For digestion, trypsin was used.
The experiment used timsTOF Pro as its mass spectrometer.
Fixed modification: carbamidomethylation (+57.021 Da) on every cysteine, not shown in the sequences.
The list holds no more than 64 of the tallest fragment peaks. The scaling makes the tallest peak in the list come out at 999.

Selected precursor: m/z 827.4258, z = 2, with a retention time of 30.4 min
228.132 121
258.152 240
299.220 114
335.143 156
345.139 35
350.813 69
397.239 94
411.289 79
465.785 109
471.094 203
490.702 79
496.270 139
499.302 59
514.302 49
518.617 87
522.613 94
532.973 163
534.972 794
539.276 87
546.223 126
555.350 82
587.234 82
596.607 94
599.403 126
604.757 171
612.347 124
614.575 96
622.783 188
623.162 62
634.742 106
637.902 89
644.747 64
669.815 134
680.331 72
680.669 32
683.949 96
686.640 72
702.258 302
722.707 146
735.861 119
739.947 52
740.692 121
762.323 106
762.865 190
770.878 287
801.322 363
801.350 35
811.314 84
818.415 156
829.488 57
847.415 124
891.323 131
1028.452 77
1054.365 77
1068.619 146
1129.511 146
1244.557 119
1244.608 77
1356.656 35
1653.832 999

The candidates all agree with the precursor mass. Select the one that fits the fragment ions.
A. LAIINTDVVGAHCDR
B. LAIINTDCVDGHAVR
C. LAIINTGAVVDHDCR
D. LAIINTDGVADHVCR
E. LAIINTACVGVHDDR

Option C. b and y ion matches: 6 for A, 5 for B, 8 for C, 5 for D and 5 for E.

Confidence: 90%
Lower-ranked matches: LAILNTGAVVDHDCR, probability 10%
Peak annotations, taking the likeliest candidate: b4 411.29; y4 587.23; y12-18^2+ 669.82; y5 702.26; y14^2+ 770.88; y6 801.32; parent-18^2+ 818.42; y9 1028.45; y10 1129.51; y12 1356.66; parent 1653.83